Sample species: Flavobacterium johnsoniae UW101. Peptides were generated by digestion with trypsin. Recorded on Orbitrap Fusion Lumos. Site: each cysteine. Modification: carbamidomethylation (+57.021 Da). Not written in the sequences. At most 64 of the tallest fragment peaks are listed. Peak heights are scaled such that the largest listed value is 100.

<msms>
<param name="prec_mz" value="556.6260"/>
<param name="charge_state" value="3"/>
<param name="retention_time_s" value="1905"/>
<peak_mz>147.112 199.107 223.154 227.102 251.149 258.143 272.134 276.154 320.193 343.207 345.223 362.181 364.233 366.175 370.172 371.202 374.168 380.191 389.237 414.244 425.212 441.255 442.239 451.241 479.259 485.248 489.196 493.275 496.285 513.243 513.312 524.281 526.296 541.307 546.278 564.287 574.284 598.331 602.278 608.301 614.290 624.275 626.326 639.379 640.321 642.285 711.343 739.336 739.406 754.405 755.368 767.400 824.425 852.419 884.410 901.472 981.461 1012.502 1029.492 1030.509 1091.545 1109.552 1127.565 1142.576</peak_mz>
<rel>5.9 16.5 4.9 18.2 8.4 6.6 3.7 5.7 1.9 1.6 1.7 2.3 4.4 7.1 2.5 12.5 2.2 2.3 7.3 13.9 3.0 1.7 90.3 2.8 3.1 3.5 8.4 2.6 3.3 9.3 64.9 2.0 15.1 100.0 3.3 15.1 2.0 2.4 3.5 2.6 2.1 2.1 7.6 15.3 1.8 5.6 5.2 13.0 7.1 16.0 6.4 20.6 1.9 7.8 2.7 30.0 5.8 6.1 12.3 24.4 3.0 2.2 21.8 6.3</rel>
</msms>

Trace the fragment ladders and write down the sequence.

Neutral mass 1666.856 Da (precursor m/z 556.6260, 3+).

The y ladder begins at 19.018 (water plus a proton) and is read from the C-terminus:
y1 147.112: +128.094 = K
y2 276.154: +129.042 = E
y3 389.237: +113.083 = L/I
y4 526.296: +137.059 = H
y5 639.379: +113.083 = L/I
y6 754.405: +115.026 = D
y7 901.472: +147.067 = F
y8 1030.509: +129.037 = E
y9 1127.565: +97.056 = P
From the end of the y ladder to the whole peptide (MH+): 540.30 = an unread stretch

b series read N-terminus first; origin at a proton (1.007):
b2 272.134: +271.127 = a gap that may be D + R (this step gives no order)
b3 371.202: +99.068 = V
b4 442.239: +71.037 = A
b5 541.307: +99.068 = V
b7 767.400: +226.093 = a gap that may be E + P (this step gives no order)
b9 1029.492: +262.092 = a gap that may be D + F, or M + M (this step gives no order)
b10 1142.576: +113.084 = L/I

These singly charged ions give only part of the sequence: [271.127 Da]VAVPEFDLHLEK. I and L are not distinguished.

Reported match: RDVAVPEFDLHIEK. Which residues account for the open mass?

RD weighs 271.128, for the gap of 271.127.
Calculated mass 1666.868 Da; observed 1666.856 Da.

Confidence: near certain
Fragment assignments: 147.112 (y1) | 199.107 (int PE-CO) | 223.154 (int LH-CO) | 227.102 (int PE) | 251.149 (int LH) | 258.143 (y2-H2O) | 272.134 (b2) | 276.154 (y2) | 320.193 (y5²⁺) | 343.207 (a3) | 362.181 (int HIE-H2O) | 364.233 (int LHI) | 366.175 (int DLH) | 371.202 (b3) | 374.168 (int PEF) | 380.191 (int HIE) | 389.237 (y3) | 414.244 (a4) | 425.212 (b4-NH3) | 442.239 (b4) | 451.241 (y7²⁺) | 479.259 (int DLHI) | 489.196 (int PEFD) | 493.275 (int LHIE) | 513.243 (int FDLH) | 513.312 (a5) | 524.281 (b5-NH3) | 526.296 (y4) | 541.307 (b5) | 564.287 (y9²⁺) | 602.278 (int PEFDL) | 639.379 (y5) | 640.321 (b11²⁺) | 739.336 (int PEFDLH) | 739.406 (a7) | 754.405 (y6) | 767.400 (b7) | 901.472 (y7) | 1012.502 (y8-H2O) | 1029.492 (b9) | 1030.509 (y8) | 1109.552 (y9-H2O) | 1127.565 (y9) | 1142.576 (b10)